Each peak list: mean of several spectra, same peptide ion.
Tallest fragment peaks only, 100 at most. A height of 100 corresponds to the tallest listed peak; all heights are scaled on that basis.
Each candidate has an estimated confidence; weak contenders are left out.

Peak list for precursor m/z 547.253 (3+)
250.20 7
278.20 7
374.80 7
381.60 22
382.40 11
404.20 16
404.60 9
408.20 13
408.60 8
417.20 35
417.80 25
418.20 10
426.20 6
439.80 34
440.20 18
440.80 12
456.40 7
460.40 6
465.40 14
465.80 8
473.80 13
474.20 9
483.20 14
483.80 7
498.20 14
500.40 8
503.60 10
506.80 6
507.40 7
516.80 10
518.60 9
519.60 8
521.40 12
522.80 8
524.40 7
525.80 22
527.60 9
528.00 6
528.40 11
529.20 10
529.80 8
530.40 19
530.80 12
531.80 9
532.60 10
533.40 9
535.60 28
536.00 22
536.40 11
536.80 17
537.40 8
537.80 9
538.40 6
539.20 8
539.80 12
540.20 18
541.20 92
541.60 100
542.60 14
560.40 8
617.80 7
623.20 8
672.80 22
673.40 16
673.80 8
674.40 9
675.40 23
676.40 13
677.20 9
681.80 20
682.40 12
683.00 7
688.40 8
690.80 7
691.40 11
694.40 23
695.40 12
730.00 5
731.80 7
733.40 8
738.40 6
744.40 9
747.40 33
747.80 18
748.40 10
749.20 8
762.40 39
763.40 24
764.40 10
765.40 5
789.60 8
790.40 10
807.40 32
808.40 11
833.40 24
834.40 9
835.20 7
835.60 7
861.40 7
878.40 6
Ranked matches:
#1 NYTDEAIASDNDAIK | 0.99
Modified residues: none; Chemical formula: C68H106N18O29; Monoisotopic mass: 1638.7373 Da; Matched intensity: 34%; Bonds covered: 9 of 14; Order not fixed by the main ion series: N1-Y2, T3-E5, N11-A13
Identified fragments: a2 (250.20), b2 (278.20), b7++ (404.20), y8++ (417.20), b8++ (439.80), y9++ (473.80), p-H2O+++ (541.60), y5 (560.40), b5 (623.20), y6 (675.40), y13++ or b13-H2O++ (681.80), b13++ (690.80), b6 (694.40), b6 iso1 (695.40), b14-H2O++ (738.40), b14++ (747.40), y7 (762.40), b7 (807.40), b7 iso1 (808.40), y8 (833.40), y8 iso1 (834.40), b8-NH3 (861.40), b8 (878.40)

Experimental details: Sample from Danio rerio. Precursor fragmentation: CID. The fragment scans are low resolution (about ±0.5 m/z).